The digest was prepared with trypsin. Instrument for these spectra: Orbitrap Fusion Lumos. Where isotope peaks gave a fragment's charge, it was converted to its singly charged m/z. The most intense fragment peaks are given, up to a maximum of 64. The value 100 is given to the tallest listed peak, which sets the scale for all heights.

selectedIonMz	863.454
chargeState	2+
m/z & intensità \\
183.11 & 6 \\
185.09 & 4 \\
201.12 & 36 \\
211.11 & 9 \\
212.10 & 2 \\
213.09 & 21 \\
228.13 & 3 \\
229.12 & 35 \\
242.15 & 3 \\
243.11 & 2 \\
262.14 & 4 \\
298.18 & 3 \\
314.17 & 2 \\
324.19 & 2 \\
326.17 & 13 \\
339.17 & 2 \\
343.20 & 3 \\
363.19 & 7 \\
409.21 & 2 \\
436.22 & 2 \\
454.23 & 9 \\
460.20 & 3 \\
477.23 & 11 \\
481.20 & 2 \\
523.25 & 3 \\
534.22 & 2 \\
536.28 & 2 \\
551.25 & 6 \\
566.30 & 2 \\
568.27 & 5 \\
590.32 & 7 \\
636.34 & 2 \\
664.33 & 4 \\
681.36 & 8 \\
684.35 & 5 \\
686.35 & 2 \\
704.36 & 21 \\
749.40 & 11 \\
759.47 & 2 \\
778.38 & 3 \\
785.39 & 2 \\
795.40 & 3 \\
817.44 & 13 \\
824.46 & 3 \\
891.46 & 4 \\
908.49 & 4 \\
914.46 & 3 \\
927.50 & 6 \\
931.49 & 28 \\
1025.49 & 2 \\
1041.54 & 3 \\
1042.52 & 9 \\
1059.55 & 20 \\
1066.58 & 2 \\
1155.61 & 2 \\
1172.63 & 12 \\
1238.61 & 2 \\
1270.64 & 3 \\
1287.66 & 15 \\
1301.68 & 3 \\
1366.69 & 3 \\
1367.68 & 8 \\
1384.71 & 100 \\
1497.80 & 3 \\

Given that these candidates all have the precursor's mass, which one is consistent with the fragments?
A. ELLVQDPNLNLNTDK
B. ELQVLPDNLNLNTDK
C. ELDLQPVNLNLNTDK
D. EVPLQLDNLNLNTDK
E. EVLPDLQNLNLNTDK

E; EVLPDLQNLNLNTDK. Matched fragment ions of the b and y series: 7 for A, 7 for B, 7 for C, 12 for D and 14 for E.

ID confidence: very strong
Ion assignments:
int. PD-CO: 185.09
a2: 201.12
b2-H2O: 211.11
int. PD: 213.09
int. NL: 228.13
b2: 229.12
int. LQ: 242.15
int. QN: 243.11
y2: 262.14
b3-H2O: 324.19
int. LPD: 326.17
y3: 363.19
int. PDLQ: 454.23
y4-NH3: 460.20
y4: 477.23
b5-H2O: 536.28
int. PDLQN: 568.27
y5: 590.32
int. PDLQNL: 681.36
y12-NH3(2+): 684.35
y6-H2O: 686.35
y6: 704.36
y13(2+): 749.40
y7: 817.44
b8-H2O: 891.46
y8-NH3: 914.46
y8: 931.49
y9-H2O: 1041.54
y9-NH3: 1042.52
y9: 1059.55
y10-NH3: 1155.61
y10: 1172.63
y11-NH3: 1270.64
y11: 1287.66
y12-H2O: 1366.69
y12-NH3: 1367.68
y12: 1384.71
y13: 1497.80